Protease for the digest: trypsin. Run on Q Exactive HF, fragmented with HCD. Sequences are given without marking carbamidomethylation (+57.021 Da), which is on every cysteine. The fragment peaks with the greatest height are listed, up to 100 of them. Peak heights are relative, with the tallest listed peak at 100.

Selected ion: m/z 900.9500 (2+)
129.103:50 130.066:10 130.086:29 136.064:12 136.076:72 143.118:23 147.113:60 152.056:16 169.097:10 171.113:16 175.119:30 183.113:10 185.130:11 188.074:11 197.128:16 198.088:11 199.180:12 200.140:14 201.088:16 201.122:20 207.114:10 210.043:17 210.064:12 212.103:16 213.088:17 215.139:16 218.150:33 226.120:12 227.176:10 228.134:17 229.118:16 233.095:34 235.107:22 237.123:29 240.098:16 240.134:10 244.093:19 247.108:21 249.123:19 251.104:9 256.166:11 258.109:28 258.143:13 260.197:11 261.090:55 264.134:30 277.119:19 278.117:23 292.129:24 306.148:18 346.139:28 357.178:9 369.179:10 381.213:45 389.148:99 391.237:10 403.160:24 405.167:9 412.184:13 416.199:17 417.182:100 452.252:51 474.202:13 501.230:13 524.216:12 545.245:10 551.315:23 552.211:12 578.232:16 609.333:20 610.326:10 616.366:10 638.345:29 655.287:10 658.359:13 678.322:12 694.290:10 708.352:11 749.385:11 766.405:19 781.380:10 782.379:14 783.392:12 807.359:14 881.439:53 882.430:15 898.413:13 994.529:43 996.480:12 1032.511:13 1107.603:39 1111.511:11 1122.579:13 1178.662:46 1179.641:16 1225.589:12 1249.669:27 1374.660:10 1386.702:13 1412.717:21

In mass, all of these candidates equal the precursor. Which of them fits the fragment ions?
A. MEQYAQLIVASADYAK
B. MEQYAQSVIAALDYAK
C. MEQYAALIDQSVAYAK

Option C. Matched b and y fragment ions: 9 for A, 10 for B and 18 for C.

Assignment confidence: high
What each peak is: 147.113: y1+ +K, 218.150: y2+ +A, 381.213: y3+ +Y, 452.252: y4+ +A, 551.315: y5+ +V, 638.345: y6+ +S, 766.405: y7+ +Q, 881.439: y8+ +D, 994.529: y9+ +I, 1107.603: y10+ +L, 1178.662: y11+ +A, 1249.669: y12+ +A, 1412.717: y13+ +Y, 261.090: b2+ +ME, 389.148: b3+ +Q, 552.211: b4+ +Y, 694.290: b6+ +AA, 807.359: b7+ +L, 129.103: y1-H2O+, 130.086: y1-NH3+, 200.140: y2-H2O+, 201.122: y2-NH3+, 749.385: y7-NH3+, 233.095: a2+, 524.216: a4+, 143.118: int(VA-CO), 171.113: int(VA), 185.130: int(AL), 199.180: int(LI-CO), 207.114: int(YA-CO), 227.176: int(LI), 229.118: int(ID), 235.107: int(YA), 240.098: int(EQ-H2O), 240.134: int(SVA-H2O), 244.093: int(DQ), 256.166: int(AAL), 258.109: int(EQ), 258.143: int(SVA), 264.134: int(QY-CO), 292.129: int(QY), 357.178: int(IDQ), 136.076: Y immonium